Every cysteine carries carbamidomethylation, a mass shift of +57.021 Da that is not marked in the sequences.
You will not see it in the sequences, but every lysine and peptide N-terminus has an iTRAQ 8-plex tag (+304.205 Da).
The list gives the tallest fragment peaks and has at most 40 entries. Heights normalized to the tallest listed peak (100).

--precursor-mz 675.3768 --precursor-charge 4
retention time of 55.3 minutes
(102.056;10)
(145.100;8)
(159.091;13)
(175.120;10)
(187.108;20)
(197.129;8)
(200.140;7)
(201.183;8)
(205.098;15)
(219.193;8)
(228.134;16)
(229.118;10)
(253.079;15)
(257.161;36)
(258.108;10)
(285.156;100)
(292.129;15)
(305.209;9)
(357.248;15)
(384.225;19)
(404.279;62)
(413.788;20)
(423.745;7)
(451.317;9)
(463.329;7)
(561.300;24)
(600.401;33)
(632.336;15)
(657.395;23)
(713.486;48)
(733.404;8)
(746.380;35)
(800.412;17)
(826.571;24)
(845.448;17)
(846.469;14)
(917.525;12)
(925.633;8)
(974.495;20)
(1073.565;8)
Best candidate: VPVIIVQVSEQEVEVNAGETVR 99%
Formula: C111[13C]7H200N31[15N]O39 | Calculated monoisotopic mass: 2697.4856 Da | Precursor error: -2.8 ppm | Intensity explained: 68% | Backbone bonds with an ion: 12 of 21 | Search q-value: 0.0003 | Observed mass: 2697.478 Da | Order taken from the database: P2-V3, Q7-E12, G18-V21
Interpreted peaks:
| m/z | ion |
|---|---|
| 285.156 | int(VNA) |
| 404.279 | b1+ |
| 713.486 | b4+ |
| 257.161 | y2-NH3+ |
| 746.380 | y7+ |
| 600.401 | b3+ |
| 826.571 | b5+ |
| 561.300 | y5+ |
| 187.108 | int(VS) |
| 974.495 | y9+ |
| 845.448 | y8+ |
| 228.134 | int(VQ) |
| 632.336 | y6+ |
| 229.118 | int(EV) |
| 175.120 | y1+ |
| 258.108 | int(EQ) |
| 102.056 | imm E |
| 925.633 | b6+ |
| 197.129 | int(PV) |
| 1073.565 | y10+ |
| 200.140 | int(VQ-CO) |

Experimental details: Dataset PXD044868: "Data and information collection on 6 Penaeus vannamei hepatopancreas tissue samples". Sample organism: Penaeus vannamei. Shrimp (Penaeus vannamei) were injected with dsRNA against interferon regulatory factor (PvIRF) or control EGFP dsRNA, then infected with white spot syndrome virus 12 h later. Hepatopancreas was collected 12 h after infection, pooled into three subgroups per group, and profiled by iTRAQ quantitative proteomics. Sample conditions: material: hepatopancreas; treatment: white spot syndrome virus infection; time: 12 h post infection. The digestion used trypsin. Instrument used: Q Exactive HF.